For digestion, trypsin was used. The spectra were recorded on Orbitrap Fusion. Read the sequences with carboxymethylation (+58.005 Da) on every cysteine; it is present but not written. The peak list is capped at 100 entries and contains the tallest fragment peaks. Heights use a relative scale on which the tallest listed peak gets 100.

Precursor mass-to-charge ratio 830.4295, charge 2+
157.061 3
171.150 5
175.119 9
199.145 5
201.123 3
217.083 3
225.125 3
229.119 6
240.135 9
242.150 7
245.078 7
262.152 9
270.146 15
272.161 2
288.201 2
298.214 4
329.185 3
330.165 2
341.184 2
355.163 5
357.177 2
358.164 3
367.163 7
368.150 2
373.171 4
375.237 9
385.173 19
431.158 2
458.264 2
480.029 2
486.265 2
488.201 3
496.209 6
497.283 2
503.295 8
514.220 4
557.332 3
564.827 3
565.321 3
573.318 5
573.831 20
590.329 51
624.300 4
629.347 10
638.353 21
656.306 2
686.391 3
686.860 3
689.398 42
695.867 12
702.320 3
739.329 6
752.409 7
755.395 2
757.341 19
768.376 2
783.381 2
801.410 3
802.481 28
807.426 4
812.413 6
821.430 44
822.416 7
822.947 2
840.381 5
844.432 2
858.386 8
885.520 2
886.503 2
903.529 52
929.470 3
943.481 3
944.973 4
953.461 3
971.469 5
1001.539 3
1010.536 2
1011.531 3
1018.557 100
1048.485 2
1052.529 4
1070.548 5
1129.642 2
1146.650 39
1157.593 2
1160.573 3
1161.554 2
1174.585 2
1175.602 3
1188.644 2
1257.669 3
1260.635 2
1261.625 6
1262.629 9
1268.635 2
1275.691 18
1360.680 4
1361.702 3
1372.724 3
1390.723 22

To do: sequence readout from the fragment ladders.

Neutral precursor mass: 1658.844 Da, from m/z 830.4295 at charge 2+.

Starting from water plus a proton (19.018), the y series reads from the C-terminus:
y1 175.119: +156.101 = R
y2 262.152: +87.033 = S
y3 375.237: +113.085 = L/I
y4 503.295: +128.058 = Q
y5 590.329: +87.034 = S
y6 689.398: +99.069 = V
y7 802.481: +113.083 = L/I
y8 903.529: +101.048 = T
y9 1018.557: +115.028 = D
y10 1146.650: +128.093 = K
y11 1275.691: +129.041 = E
y12 1390.723: +115.032 = D
Between the last y ion and the whole peptide (MH+): 269.13 = a gap, not read here

The b-ion series, read from the N-terminus, with a start of 1.007 (one proton):
b1 157.061: +156.054 = Q with the terminal +27.99
b2 270.146: +113.085 = L/I
b3 385.173: +115.027 = D
b4 514.220: +129.047 = E
b6 757.341: +243.121 = a gap (could be D + K, or R + S, in either order)
b7 858.386: +101.045 = T
b8 971.469: +113.083 = L/I
b9 1070.548: +99.079 = V

The peptide that matches is [Formyl]-QLDEKDTLVSQLSR, with a calculated mass of 1658.848 Da. Note that the steps do not separate L from I.

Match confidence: 0.90
Peak identities:
- y1 +R, 175.119
- y2 +S, 262.152
- y3 +L, 375.237
- y4 +Q, 503.295
- y5 +S, 590.329
- y6 +V, 689.398
- y7 +L, 802.481
- y8 +T, 903.529
- y9 +D, 1018.557
- y10 +K, 1146.650
- y10²⁺, 573.831
- y11 +E, 1275.691
- y11²⁺, 638.353
- y12 +D, 1390.723
- y12²⁺, 695.867
- y13²⁺ +L, 752.409
- b1 +[Formyl]-Q, 157.061
- b2 +L, 270.146
- b3 +D, 385.173
- b4 +E, 514.220
- b6 +KD, 757.341
- b7 +T, 858.386
- b8 +L, 971.469
- b9 +V, 1070.548
- y4-NH3, 486.265
- y8-H2O, 885.520
- y8-NH3, 886.503
- y9-NH3, 1001.539
- y10-H2O²⁺, 564.827
- y10-NH3²⁺, 565.321
- y11-H2O²⁺, 629.347
- y12-H2O, 1372.724
- y12-H2O²⁺, 686.860
- b3-H2O, 367.163
- b3-NH3, 368.150
- b4-H2O, 496.209
- b5-H2O, 624.300
- b6-H2O, 739.329
- b7-H2O, 840.381
- b8-H2O, 953.461
- b9-H2O, 1052.529
- a2, 242.150
- a3, 357.177
- a8, 943.481
- precursor-H2O²⁺, 821.430
- int(LS), 201.123
- int(DT), 217.083
- int(LD), 229.119
- int(DE), 245.078
- int(SQL), 329.185
- int(DTL), 330.165
- int(DEK-H2O), 355.163
- int(LDE), 358.164
- int(DEK), 373.171
- int(KDTL), 458.264
- int(DEKD), 488.201